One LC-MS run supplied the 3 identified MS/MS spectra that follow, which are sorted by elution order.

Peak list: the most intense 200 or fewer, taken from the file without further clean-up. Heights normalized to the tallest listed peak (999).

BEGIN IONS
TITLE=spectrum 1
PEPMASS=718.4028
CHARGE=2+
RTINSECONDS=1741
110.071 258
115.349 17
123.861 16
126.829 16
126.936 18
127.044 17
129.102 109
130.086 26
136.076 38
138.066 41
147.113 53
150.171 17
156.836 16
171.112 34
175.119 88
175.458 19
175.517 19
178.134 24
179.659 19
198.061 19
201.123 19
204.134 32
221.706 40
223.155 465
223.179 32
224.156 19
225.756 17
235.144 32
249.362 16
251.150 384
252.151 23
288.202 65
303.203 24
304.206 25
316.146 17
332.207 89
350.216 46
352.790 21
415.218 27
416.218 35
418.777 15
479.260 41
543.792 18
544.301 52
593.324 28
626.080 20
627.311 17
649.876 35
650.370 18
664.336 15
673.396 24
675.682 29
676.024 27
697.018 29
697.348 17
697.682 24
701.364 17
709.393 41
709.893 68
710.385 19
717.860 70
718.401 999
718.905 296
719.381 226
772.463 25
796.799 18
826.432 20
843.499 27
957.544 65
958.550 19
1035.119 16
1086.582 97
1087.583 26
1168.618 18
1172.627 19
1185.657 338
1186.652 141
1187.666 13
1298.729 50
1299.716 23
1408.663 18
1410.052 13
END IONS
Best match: HIVENAVQKELR
Probability correct: 0.99
Modified residues: none; Mass error: -2.3 ppm; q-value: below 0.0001; Protein's organism: Homo sapiens; Precursor neutral mass: 1434.791 Da; Order not shown by the fragments: Q8-E10
Labelled peaks:
m/z 718.401: precursor(2+)
m/z 223.155: a2
m/z 251.150: b2
m/z 1185.657: y10
m/z 718.905: precursor(2+) M+1
m/z 110.071: imm. H
m/z 1186.652: y10 M+1
m/z 1086.582: y9
m/z 332.207: b3-H2O
m/z 175.119: y1
m/z 709.893: precursor-NH3(2+)
m/z 288.202: y2
m/z 957.544: y8
m/z 1298.729: y11
m/z 350.216: b3
m/z 479.260: b4
m/z 709.393: precursor-H2O(2+)
m/z 649.876: y11(2+)
m/z 171.112: int AV
m/z 593.324: y10(2+)
m/z 843.499: y7
m/z 1087.583: y9 M+1
m/z 772.463: y6
m/z 673.396: y5
m/z 252.151: b2 M+1
m/z 224.156: a2 M+1
m/z 958.550: y8 M+1
m/z 543.792: y9(2+)
m/z 1168.618: y10-NH3
m/z 664.336: b6
m/z 1187.666: y10 M+2

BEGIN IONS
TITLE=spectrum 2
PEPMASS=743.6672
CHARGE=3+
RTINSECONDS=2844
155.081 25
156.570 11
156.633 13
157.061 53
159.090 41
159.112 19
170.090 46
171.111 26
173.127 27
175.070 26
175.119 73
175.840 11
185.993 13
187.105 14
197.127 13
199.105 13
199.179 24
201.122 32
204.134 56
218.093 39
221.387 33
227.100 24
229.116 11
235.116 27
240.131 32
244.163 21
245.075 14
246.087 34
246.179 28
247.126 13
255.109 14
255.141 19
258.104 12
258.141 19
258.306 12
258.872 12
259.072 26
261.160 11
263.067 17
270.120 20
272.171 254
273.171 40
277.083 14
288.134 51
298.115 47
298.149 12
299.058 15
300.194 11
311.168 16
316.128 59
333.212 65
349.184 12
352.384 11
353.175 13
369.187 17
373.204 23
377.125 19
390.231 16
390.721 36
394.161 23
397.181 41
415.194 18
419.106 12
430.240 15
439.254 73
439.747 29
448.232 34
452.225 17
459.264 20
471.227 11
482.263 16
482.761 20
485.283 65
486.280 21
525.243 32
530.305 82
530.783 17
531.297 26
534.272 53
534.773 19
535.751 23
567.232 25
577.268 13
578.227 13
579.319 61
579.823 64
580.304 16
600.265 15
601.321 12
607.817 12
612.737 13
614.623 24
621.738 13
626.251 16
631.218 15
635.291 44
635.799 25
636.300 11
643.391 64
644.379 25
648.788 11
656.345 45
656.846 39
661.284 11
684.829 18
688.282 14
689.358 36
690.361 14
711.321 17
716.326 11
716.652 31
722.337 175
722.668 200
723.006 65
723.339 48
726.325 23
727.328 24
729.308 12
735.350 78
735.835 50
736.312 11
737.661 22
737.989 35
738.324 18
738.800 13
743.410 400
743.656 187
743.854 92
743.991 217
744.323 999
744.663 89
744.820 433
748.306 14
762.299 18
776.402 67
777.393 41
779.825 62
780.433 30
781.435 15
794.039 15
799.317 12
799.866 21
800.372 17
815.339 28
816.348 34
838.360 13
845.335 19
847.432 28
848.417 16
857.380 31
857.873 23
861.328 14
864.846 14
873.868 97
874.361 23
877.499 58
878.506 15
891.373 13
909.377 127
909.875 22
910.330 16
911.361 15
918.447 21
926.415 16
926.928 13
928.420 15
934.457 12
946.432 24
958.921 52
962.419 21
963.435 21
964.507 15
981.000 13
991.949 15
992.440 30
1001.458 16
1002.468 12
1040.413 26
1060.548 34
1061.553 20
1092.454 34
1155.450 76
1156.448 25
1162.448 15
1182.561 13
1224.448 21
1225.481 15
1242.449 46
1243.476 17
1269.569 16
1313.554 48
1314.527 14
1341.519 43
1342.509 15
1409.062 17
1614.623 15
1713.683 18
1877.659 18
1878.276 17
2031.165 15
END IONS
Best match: (-17.03)-QM(+15.99)EKDETVSDCSPHIANIGR
Probability correct: 0.99
Modified residues: cyclisation to pyroglutamate on the N-terminus and oxidation on M2; Mass error: -1.8 ppm; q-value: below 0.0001; Protein's organism: Homo sapiens; Precursor neutral mass: 2227.980 Da; Order not shown by the fragments: Q1-M2, N17-G19
Labelled peaks:
m/z 530.305: y5
m/z 735.350: y14(2+)
m/z 439.254: y8(2+)
m/z 175.119: y1
m/z 643.391: y6
m/z 316.128: b5(2+)
m/z 877.499: y8
m/z 534.272: y10(2+)
m/z 635.291: y12(2+)
m/z 390.721: y7(2+)
m/z 737.989: precursor-NH3(3+)
m/z 857.380: y16(2+)
m/z 780.433: y7
m/z 259.072: b2
m/z 635.799: y12(2+) M+1
m/z 614.623: y17(3+)
m/z 737.661: precursor-H2O(3+)
m/z 799.866: y15(2+)
m/z 482.761: y9(2+)
m/z 459.264: y4
m/z 534.773: y10(2+) M+1
m/z 738.324: precursor-NH3(3+) M+1
m/z 684.829: y13(2+)
m/z 800.372: y15(2+) M+1
m/z 1269.569: y12
m/z 964.507: y9
m/z 1162.448: b10
m/z 878.506: y8 M+1
m/z 781.435: y7 M+1
m/z 861.328: b7
m/z 1182.561: y11
m/z 636.300: y12(2+) M+2

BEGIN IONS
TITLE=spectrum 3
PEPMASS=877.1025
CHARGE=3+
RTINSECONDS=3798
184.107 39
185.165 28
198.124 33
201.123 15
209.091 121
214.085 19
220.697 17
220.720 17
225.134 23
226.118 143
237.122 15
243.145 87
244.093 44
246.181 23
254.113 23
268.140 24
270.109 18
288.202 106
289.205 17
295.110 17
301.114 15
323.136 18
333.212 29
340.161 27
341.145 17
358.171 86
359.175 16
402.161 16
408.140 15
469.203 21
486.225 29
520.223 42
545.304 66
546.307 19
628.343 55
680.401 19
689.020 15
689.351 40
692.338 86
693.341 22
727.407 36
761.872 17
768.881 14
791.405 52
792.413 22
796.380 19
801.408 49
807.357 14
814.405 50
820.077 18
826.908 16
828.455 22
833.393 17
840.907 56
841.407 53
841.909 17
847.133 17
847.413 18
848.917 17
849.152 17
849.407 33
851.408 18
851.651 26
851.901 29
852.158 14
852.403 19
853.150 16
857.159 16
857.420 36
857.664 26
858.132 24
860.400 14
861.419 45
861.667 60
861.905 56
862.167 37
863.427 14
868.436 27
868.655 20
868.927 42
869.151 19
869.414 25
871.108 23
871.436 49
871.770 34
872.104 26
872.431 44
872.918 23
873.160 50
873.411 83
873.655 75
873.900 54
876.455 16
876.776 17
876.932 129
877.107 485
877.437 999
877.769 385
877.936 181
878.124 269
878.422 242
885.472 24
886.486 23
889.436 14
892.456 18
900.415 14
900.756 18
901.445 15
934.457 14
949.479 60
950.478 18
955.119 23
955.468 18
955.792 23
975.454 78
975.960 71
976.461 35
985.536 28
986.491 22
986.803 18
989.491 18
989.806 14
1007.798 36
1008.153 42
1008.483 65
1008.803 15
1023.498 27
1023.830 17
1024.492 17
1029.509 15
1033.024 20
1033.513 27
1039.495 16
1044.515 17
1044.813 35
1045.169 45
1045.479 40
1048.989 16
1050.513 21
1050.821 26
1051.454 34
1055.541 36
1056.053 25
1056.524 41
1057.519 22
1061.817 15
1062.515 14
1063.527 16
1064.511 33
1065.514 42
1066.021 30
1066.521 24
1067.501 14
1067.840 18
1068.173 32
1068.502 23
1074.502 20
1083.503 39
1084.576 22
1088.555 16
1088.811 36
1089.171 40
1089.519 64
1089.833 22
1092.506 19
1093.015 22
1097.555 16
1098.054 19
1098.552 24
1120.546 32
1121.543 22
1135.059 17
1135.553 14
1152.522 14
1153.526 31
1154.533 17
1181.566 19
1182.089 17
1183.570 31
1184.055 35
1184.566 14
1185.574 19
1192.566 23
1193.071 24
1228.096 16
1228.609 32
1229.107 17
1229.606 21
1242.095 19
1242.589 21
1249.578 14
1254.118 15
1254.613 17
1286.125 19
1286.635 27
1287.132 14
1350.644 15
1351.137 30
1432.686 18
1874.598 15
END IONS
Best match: (-17.03)-QRHDGAFLIRESESAPGDFSLSVK
Probability correct: 0.90
Modified residues: cyclisation to pyroglutamate on the N-terminus; Mass error: -2.9 ppm; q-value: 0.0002; Protein's organism: Homo sapiens; Precursor neutral mass: 2628.286 Da; Order not shown by the fragments: Q1-R2, H3-D4, G5-E13, S14-A15, G17-D18
Labelled peaks:
m/z 877.437: precursor(3+) M+1
m/z 877.107: precursor(3+)
m/z 877.769: precursor(3+) M+2
m/z 975.454: b18(2+)
m/z 975.960: b18(2+) M+1
m/z 840.907: b15(2+)
m/z 841.407: b15(2+) M+1
m/z 871.436: precursor-NH3(3+)
m/z 872.431: precursor-NH3(3+) M+3
m/z 520.223: b4
m/z 1083.503: b20-H2O(2+)
m/z 1055.541: y20(2+)
m/z 1184.055: b22-NH3(2+)
m/z 976.461: b18(2+) M+2
m/z 871.770: precursor-NH3(3+) M+1
m/z 1183.570: b22-H2O(2+)
m/z 333.212: y3
m/z 872.104: precursor-NH3(3+) M+2
m/z 268.140: b2
m/z 1193.071: b22(2+) M+1
m/z 871.108: precursor-H2O(3+)
m/z 1192.566: b22(2+)
m/z 246.181: y2
m/z 1093.015: b20(2+) M+1
m/z 1242.589: b23(2+) M+1
m/z 796.380: b14-H2O(2+)
m/z 680.401: y6
m/z 1092.506: b20(2+)
m/z 1242.095: b23(2+)
m/z 761.872: b13(2+)
m/z 841.909: b15(2+) M+2
m/z 1048.989: b19(2+)
m/z 1184.566: b22-NH3(2+) M+1
m/z 889.436: b16(2+)

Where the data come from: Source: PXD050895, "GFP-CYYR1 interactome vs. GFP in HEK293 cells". Species sampled: Homo sapiens. Sample conditions: strain: HEK293; material: cell lysate; extract: GFP-Trap affinity pull-down. For digestion, trypsin was used. Measured on Q Exactive HF-X (HCD).